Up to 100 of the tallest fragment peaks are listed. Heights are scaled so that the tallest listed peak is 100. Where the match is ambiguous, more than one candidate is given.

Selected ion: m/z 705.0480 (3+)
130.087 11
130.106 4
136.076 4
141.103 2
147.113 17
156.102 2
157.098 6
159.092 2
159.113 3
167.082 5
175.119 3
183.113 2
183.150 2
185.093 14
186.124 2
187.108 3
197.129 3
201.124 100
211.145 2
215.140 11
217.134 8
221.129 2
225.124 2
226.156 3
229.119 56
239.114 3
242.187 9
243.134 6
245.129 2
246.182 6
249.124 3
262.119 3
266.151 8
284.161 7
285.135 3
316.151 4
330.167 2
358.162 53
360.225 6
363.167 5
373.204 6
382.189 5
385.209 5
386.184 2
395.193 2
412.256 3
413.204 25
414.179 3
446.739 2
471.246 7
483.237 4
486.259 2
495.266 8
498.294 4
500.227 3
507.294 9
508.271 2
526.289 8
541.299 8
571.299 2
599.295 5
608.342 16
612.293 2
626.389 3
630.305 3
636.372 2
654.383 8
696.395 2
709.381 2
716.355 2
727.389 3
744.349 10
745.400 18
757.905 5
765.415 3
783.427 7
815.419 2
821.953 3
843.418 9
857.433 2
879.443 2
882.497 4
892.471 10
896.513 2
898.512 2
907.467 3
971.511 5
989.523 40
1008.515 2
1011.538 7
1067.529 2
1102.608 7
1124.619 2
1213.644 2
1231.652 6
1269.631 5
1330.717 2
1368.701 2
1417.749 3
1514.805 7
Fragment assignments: y1 147.113; y2 246.182; y3 360.225; y4 507.294; y5 608.342; y6 745.400; y6^2+ 373.204; y7 892.471; y7^2+ 446.739; y8 989.523; y8^2+ 495.266; y9 1102.608; y10 1231.652; y11 1330.717; y12 1417.749; y12^2+ 709.381; y13 1514.805; y13^2+ 757.905; y14^2+ 821.953; b2 229.119; b3 358.162; b4 471.246; b6 696.395; b7 783.427; b8 882.497; b9 1011.538; b10 1124.619; y1-17 130.087; y6-18 727.389; y8-18 971.511; y8-18^2+ 486.259; y10-18 1213.644; b7-18 765.415; a2 201.124; a3 330.167; int. PS-28 157.098; int. SV-28 159.113; int. PS-18 167.082; int. LP-28 183.150; int. PS 185.093; int. SV 187.108; int. LP 211.145; int. IE-28 215.140; int. PF-28 217.134; int. TF-28 221.129; int. IE-18 225.124; int. KP 226.156; int. HT 239.114; int. IK 242.187; int. IE 243.134; int. PF 245.129; int. TF 249.124; int. FN 262.119; int. PSV-18 266.151; int. PSV 284.161; int. FH 285.135; int. SVE 316.151; int. TFN 363.167; int. PFH 382.189; int. FHT 386.184; int. KPSV 412.256; int. PSVE 413.204; int. PFHT 483.237; int. HTFN 500.227; int. PSVEL 526.289; int. PFHTF 630.305; int. PFHTFN 744.349
Best match: DIEIKPSVELPFHTFNVK [0.99]
Mods: none | Molecular formula: C99H153N23O28 | Monoisotopic mass: 2112.1255 Da | Error: -1.6 ppm | Share of listed intensity explained: 86% | Cleavages seen: 16 of 17 | Precursor neutral mass: 2112.122 Da | Residues the ladder does not order: D1-I2

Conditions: The origin of the sample is Homo sapiens. Sample conditions: clinical group: histologically normal; time: fetal; material: heart; extract: SDS-PAGE gel protein fractionation; method: gel fractionation, LTQ Orbitrap Velos; fraction: 05. Proteins were cut into peptides with trypsin. Ion dissociation was performed by HCD.